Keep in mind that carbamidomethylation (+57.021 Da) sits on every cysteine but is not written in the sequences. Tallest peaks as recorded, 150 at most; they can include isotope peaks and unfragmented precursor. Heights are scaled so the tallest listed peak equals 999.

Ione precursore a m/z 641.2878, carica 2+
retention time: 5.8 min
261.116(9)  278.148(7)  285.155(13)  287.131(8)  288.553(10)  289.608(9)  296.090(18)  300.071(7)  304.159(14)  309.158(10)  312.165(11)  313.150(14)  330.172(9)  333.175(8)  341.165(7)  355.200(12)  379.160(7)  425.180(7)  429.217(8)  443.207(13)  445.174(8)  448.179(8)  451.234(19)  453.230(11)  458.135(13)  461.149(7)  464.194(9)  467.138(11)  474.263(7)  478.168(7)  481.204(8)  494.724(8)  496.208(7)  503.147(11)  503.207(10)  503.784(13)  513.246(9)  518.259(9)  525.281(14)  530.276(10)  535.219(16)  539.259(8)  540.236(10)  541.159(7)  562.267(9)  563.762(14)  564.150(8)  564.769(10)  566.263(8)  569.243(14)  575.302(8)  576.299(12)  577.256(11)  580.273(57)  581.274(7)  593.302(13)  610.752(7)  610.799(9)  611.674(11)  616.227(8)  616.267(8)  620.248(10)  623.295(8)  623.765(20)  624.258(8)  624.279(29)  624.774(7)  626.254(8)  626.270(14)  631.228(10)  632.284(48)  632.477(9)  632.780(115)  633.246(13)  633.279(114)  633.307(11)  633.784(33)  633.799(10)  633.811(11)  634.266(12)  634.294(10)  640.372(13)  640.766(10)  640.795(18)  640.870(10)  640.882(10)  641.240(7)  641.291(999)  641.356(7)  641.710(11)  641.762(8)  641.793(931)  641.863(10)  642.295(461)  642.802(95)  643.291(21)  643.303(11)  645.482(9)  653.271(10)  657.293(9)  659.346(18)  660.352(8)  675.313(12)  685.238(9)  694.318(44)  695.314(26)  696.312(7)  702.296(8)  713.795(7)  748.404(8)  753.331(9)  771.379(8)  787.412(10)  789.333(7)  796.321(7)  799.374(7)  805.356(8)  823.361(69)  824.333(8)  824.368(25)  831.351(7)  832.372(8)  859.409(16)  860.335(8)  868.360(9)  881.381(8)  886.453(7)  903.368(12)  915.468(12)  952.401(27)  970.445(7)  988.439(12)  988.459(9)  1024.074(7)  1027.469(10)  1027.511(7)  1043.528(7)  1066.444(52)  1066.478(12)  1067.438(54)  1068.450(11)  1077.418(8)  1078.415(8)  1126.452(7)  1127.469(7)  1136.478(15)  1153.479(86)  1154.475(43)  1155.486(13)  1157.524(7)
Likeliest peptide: KSNEENEFER (very strong, 99%)
Mods: none | Elemental formula: C52H80N16O22 | Monoisotopic mass: 1280.5633 Da | Error: -1.8 ppm | Share of listed intensity explained: 42% | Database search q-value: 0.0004 | Residues the ladder does not order: E9-R10
Assigned peaks: y2 304.159; y3 451.234; y4 580.273; y5 694.318; y6 823.361; y7 952.401; y8 1066.444; y9 1153.479; b3 330.172; b6 702.296; b7 831.351; y2-NH3 287.131; y4-H2O 562.267; y6-H2O 805.356; b3-H2O 312.165; b3-NH3 313.150; b8-NH3++ 481.204; parent-H2O++ 632.284; parent-NH3++ 632.780; parent++ 641.291; y4 isotope 581.274; parent-NH3++ isotope 633.279; parent-NH3++ 2nd isotope 633.784; y6 isotope 824.368; y8 isotope 1067.438; y8 2nd isotope 1068.450; y9 isotope 1154.475; y9 2nd isotope 1155.486

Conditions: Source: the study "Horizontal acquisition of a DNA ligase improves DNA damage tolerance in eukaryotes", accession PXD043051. organism=Adineta vaga. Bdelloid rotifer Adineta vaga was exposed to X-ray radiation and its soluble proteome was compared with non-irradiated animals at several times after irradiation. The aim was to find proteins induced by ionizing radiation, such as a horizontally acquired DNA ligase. Recorded for this sample: material: whole animal soluble protein extract. The digest was prepared with trypsin. Recorded on timsTOF Pro.